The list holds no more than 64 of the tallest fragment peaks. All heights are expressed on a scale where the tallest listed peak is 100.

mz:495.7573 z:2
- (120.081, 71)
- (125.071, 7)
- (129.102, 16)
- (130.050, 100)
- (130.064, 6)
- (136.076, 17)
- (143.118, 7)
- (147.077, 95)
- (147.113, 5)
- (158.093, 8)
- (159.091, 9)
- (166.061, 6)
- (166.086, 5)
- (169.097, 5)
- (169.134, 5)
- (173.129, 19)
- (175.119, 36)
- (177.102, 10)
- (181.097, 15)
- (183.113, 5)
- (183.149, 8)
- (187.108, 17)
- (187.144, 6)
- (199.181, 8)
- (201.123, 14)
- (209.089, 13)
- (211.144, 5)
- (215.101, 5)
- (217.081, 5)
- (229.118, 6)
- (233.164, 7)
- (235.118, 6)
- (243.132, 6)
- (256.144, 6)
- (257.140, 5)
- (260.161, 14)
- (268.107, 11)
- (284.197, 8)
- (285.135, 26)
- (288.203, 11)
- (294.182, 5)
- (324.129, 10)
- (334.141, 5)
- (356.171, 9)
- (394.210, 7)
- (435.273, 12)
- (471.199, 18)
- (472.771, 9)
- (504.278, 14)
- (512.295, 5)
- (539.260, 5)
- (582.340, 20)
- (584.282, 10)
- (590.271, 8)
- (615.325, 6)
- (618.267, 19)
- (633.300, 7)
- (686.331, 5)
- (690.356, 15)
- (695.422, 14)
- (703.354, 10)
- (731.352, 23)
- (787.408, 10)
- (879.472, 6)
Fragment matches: y1 at 147.077 | y2 at 260.161 | b2 at 285.135 | b3 at 356.171 | b4 at 471.199 | b5 at 618.267 | b6 at 731.352 | y1-NH3 at 130.050 | y2-NH3 at 243.132 | a2 at 257.140 | a5 at 590.271 | a6 at 703.354 | HAD internal at 324.129 | ADF internal at 334.141 | imm F at 120.081
Potential peptides:
- FHADFLLQ [0.99]
Modified residues: none | Monoisotopic mass: 989.4971 Da | Matched intensity: 47% | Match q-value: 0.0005 | Species: Mus musculus | Residues the ladder does not order: F1-H2

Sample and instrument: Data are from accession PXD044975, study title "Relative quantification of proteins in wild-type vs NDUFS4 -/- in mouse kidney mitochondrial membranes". Source species: Mus musculus. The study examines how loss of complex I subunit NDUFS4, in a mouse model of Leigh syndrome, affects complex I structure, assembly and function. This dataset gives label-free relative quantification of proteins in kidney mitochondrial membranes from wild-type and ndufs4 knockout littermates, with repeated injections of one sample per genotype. Experimental condition: material: kidney mitochondrial membranes; genotype: wild type; health: healthy; time: age 4-5 weeks. Protease: trypsin. The peptide ions were fragmented by HCD; the mass spectrometer was Q Exactive HF.